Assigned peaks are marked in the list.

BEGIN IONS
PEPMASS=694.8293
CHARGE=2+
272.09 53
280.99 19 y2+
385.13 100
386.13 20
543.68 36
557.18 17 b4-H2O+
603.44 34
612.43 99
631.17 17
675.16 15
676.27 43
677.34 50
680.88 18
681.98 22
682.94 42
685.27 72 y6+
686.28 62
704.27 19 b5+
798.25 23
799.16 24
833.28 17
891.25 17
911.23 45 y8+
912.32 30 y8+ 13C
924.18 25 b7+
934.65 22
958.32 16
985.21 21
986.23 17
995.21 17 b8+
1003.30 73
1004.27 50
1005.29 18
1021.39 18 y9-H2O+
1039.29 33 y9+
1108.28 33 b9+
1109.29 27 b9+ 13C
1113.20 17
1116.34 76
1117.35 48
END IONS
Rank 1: WYKPEGYALDF, 0.99
Calculated monoisotopic mass: 1387.6449 Da
Intensity explained: 25%
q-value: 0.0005
Source protein: Inositol-1-monophosphatase (KP509_29G080800, A0A8T2RB10)
Residues: 346-356
Taxon: Ceratopteris richardii
Residues whose order the peaks leave open: W1-Y2, P4-E5, G6-Y7, D10-F11

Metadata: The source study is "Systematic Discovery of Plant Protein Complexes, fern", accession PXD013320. The biological material was derived from Ceratopteris richardii. Experimental condition: run type: fraction series; material: frond extract; extract: native extract, size exclusion chromatography. Protease used: trypsin. The experiment used Orbitrap Fusion as its mass spectrometer. Fragment m/z values are accurate only to about 0.5.